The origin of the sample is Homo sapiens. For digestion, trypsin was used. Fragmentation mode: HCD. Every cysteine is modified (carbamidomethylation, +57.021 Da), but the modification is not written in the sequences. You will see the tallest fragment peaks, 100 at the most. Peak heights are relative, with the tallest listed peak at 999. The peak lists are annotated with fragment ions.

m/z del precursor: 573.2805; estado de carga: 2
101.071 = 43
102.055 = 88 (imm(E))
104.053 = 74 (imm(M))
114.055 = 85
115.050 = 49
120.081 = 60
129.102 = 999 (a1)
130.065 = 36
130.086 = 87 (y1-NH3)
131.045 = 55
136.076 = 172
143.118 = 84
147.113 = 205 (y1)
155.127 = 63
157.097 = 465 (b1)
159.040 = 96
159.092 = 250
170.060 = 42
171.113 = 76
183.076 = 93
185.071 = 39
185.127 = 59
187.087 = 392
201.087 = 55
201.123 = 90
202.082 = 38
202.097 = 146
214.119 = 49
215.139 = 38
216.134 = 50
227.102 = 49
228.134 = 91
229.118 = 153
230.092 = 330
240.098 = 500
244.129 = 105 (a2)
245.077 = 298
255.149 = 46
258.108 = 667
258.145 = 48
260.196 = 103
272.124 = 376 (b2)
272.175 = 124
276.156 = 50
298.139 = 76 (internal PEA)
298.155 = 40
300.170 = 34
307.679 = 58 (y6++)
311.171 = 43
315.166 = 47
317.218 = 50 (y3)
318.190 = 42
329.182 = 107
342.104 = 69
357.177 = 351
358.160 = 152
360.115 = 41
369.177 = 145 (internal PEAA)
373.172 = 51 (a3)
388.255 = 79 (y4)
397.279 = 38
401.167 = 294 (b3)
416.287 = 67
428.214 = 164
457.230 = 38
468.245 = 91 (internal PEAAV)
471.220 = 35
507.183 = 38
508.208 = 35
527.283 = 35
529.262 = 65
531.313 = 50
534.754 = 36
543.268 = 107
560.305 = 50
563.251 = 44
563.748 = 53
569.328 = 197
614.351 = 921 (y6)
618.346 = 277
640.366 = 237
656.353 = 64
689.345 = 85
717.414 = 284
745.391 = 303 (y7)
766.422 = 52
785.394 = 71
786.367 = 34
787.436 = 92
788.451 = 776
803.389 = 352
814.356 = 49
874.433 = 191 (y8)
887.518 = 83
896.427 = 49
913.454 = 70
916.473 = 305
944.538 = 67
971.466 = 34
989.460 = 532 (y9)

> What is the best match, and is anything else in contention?
* [Carbamyl]-IDEMPEAAVK	near certain